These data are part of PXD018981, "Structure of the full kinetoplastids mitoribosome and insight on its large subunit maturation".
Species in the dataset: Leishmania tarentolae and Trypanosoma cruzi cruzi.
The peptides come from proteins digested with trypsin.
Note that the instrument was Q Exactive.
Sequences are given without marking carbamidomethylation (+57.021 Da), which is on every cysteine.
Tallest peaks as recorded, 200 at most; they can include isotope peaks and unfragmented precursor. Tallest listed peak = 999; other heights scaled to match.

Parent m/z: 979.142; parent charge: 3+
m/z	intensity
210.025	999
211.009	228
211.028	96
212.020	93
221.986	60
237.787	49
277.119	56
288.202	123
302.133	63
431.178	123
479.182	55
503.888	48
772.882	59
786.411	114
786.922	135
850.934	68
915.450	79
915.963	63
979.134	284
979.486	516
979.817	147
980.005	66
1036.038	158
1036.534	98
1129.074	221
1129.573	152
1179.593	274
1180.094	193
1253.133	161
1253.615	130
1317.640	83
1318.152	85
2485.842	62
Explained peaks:
* 786.411 = y13^2+
* 850.934 = y14^2+ +E
* 915.450 = y15^2+ +E
* 1036.038 = y17^2+ +LQ
* 1129.074 = y18^2+ +W
* 1179.593 = y19^2+ +T
* 1253.133 = y20^2+ +F
* 1317.640 = y21^2+ +E
* 302.133 = b3 +SDV
* 431.178 = b4 +E
* 1036.534 = y17^2+ isotope
* 1129.573 = y18^2+ isotope
* 1180.094 = y19^2+ isotope
* 1318.152 = y21^2+ isotope
Proposed peptide: SDVEFTWLQEEPKNMGPWAYVRPR 0.90
Theoretical neutral mass: 2934.4123 Da
Cleavages seen: 8 of 23
Observed mass: 2934.404 Da
Termini: one end was not made by the enzyme
Order not shown by the fragments: S1-V3, L8-Q9, P12-R24